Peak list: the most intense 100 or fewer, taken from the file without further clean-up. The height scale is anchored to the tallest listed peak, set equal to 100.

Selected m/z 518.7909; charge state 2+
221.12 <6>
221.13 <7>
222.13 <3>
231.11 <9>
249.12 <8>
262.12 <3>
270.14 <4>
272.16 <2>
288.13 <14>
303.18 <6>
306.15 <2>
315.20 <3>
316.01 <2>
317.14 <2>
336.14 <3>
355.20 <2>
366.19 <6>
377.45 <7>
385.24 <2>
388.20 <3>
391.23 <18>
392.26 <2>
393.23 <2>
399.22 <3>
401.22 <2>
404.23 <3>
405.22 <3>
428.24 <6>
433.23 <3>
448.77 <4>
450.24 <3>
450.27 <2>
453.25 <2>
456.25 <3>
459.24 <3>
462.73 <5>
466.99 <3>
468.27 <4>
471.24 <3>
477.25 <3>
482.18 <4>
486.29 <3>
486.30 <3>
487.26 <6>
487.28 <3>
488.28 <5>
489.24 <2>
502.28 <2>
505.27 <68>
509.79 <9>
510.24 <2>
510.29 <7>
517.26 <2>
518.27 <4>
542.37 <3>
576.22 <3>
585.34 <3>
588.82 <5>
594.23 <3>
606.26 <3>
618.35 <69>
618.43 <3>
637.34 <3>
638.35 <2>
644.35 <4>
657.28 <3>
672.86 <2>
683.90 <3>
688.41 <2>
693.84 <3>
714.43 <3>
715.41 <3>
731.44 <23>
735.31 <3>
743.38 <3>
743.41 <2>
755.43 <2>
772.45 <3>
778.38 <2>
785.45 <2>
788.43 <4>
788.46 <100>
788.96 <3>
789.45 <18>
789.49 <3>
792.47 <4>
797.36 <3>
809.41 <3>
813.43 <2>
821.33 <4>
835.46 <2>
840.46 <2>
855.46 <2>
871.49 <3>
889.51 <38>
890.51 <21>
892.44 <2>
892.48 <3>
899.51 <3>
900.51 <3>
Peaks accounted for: 303.18 is y2 +QR, 404.23 is y3 +T, 505.27 is y4 +T, 618.35 is y5 +I, 731.44 is y6 +L, 788.46 is y7 +G, 889.51 is y8 +T, 249.12 is b2 +FT, 487.26 is y4-H2O, 714.43 is y6-NH3, 871.49 is y8-H2O, 231.11 is b2-H2O, 288.13 is b3-H2O, 401.22 is b4-H2O, 221.13 is a2, 509.79 is parent-H2O(2+), 272.16 is int TGL, 385.24 is int TGLI, 510.29 is parent-H2O(2+)+i, 890.51 is y8+i
Proposed peptide: FTGLITTQR
Estimated confidence: very strong, 99%
Molecular formula: C46H77N13O14 | Calculated mass: 1035.5713 Da | Intensity explained: 59% | Cleavages seen: 7 of 8 | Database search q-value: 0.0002 | Protein's organism: Caulobacter vibrioides

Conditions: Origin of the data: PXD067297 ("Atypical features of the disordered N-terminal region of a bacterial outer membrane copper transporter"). Origin (species): Caulobacter vibrioides NA1000. Protein digestion was performed with trypsin. Instrument of acquisition: timsTOF Pro.